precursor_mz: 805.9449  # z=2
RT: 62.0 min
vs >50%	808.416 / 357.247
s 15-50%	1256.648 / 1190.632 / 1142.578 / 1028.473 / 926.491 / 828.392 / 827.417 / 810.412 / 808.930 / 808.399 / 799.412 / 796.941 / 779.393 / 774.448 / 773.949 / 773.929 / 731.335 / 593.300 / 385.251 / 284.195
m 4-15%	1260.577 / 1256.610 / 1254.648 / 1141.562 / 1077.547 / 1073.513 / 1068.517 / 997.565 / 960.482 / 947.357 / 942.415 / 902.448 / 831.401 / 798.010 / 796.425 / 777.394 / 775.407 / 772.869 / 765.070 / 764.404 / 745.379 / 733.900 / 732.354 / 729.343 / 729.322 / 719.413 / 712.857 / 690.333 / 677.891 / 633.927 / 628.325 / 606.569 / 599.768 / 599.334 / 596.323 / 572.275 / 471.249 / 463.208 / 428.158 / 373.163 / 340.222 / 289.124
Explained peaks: 284.195 (int(IVA)); 340.222 (y(3)-NH3); 357.247 (y(3)); 729.343 (b(6)); 764.404 (b(7)-CH4SO); 773.949 (precursor-CH4SO 2+); 774.448 (precursor-CH4SO 2+ M+1); 796.941 (precursor-H2O 2+); 828.392 (b(7)); 1028.473 (b(9)); 1141.562 (b(10)); 1254.648 (b(11))
Sequences that fit: {"HSFM(ox)PIVAELIPLK": 0.45}
Neutral mass: 1609.875 Da

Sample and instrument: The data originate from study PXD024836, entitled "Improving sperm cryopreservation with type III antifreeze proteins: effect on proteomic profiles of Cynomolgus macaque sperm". Sample conditions: organism: Macaca fascicularis; material: sperm. Digestion was done with trypsin. MS/MS acquired on timsTOF Pro.